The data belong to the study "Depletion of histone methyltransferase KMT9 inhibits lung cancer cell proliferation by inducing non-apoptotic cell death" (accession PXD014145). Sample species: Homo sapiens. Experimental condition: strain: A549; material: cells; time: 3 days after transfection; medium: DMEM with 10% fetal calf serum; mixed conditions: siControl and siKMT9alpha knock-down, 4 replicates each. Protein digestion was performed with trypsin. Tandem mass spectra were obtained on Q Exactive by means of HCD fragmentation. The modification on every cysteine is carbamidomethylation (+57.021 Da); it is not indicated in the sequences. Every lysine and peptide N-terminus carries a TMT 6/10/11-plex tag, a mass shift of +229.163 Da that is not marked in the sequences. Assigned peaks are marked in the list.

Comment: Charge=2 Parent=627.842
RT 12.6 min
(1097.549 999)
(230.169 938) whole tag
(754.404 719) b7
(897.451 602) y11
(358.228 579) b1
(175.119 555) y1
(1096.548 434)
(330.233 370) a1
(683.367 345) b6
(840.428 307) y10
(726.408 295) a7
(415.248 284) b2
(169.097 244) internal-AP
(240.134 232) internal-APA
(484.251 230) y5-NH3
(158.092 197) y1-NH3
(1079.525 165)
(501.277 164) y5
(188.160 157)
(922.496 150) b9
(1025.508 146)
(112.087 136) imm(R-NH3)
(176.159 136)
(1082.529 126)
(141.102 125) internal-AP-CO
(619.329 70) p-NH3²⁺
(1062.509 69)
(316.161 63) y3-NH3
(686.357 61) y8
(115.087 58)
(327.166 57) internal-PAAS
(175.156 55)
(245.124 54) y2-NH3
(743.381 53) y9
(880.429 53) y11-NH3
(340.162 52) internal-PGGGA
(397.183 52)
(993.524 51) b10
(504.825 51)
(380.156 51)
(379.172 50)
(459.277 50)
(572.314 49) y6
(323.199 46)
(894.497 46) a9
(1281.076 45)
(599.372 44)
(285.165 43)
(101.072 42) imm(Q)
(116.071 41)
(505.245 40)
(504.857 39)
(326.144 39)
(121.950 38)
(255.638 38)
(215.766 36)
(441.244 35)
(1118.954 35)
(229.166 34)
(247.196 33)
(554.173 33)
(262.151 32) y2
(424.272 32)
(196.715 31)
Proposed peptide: QGPGGGAPAASR
Posterior probability: 99%
Modifications: only the fixed ones; Formula: C49[13C]4H88N17[15N]O17; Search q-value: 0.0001; Protein's organism: Homo sapiens; Precursor neutral mass: 1253.669 Da; Order not shown by the fragments: P8-A9